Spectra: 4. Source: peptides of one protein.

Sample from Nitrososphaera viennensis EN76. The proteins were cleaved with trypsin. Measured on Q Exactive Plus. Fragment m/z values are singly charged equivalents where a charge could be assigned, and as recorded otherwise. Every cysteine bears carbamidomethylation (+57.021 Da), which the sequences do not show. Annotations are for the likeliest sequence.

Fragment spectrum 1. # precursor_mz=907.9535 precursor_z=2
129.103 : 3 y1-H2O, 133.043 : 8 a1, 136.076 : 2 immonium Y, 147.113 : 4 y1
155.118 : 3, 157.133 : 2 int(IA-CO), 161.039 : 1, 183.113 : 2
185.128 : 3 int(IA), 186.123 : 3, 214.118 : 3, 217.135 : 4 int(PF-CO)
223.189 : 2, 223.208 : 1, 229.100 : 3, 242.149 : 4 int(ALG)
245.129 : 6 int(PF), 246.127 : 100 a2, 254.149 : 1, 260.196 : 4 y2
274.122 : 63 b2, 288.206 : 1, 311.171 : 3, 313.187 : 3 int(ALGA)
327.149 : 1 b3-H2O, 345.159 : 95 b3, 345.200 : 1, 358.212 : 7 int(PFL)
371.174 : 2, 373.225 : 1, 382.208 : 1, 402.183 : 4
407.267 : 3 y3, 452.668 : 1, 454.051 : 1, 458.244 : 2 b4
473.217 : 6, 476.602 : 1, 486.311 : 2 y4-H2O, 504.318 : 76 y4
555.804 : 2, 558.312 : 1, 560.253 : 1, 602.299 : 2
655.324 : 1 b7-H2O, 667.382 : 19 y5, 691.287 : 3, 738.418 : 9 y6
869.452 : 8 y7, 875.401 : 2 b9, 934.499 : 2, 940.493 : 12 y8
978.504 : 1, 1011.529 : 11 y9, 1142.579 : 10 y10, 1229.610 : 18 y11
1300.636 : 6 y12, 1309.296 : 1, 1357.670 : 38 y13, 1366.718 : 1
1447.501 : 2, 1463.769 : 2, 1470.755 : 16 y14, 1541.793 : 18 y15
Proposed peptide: CIALGASMAAMAYPFLK
Estimated probability: 0.99

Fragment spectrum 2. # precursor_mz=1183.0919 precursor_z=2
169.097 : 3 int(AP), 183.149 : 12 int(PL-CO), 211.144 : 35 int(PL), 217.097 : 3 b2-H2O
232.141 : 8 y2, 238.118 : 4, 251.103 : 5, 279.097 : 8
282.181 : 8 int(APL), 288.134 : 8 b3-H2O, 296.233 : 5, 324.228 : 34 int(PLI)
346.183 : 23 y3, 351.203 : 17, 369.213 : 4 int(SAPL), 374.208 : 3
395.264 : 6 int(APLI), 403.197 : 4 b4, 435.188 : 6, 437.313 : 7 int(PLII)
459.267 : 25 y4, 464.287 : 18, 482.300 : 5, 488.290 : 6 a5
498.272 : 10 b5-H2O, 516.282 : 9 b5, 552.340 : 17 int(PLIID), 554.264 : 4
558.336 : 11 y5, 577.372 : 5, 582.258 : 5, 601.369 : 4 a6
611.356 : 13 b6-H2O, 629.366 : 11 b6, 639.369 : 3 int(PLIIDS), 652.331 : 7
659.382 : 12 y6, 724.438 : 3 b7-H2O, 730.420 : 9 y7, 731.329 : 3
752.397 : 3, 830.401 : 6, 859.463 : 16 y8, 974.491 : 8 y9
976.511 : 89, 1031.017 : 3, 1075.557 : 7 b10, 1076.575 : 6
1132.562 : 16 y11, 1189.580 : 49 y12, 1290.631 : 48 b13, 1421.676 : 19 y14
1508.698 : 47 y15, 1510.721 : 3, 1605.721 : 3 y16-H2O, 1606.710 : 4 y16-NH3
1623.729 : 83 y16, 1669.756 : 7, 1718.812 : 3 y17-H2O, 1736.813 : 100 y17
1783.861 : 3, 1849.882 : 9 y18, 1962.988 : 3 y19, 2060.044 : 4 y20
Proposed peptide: FSAPLIIDSMTGGTDEATVINGR
Estimated probability: 0.99

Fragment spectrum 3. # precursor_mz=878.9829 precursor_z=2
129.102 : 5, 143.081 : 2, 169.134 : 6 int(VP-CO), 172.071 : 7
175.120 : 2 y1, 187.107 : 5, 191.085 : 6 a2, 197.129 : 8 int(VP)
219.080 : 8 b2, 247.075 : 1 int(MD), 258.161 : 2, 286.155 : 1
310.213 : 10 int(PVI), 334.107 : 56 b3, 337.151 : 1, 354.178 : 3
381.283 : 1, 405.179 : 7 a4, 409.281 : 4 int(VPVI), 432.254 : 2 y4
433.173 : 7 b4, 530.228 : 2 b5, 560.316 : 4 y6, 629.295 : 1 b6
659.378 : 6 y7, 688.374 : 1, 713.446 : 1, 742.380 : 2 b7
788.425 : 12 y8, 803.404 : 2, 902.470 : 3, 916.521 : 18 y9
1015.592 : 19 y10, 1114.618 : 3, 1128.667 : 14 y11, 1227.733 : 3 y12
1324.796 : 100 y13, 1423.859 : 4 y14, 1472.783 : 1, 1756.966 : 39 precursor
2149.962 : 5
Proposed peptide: SMDVPVIVKEVGAGISR
Estimated probability: 0.99

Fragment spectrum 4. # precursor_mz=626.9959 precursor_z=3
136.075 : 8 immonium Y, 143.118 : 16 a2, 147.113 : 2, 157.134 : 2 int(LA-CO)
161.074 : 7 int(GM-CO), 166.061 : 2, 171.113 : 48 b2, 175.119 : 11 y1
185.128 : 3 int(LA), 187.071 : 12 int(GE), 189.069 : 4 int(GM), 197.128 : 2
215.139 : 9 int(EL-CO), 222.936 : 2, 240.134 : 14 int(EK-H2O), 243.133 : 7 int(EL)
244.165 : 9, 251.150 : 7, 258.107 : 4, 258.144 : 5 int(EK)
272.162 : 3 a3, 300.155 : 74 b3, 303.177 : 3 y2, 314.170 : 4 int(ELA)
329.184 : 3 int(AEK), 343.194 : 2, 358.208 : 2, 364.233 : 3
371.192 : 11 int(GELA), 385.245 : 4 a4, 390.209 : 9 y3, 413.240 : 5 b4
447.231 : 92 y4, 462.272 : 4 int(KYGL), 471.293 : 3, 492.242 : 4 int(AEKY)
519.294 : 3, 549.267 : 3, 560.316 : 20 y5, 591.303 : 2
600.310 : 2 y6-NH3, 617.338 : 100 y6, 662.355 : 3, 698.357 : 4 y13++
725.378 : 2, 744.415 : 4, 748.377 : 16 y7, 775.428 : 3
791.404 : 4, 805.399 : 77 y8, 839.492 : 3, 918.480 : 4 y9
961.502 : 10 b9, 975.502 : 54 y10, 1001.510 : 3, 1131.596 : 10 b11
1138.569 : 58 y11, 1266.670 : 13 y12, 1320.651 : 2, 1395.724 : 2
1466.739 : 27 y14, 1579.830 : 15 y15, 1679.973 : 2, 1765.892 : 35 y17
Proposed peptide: LGELAEKYGLGMGLGSQR
Estimated probability: 0.99

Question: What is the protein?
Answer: Isopentenyl-diphosphate delta-isomerase (fni, A0A060HHI3).

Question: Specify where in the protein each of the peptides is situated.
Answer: FSAPLIIDSMTGGTDEATVINGR (67-89), LGELAEKYGLGMGLGSQR (90-107), SMDVPVIVKEVGAGISR (193-209), CIALGASMAAMAYPFLK (293-309).

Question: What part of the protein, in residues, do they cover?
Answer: 21% of the protein: 75 of 362 residues.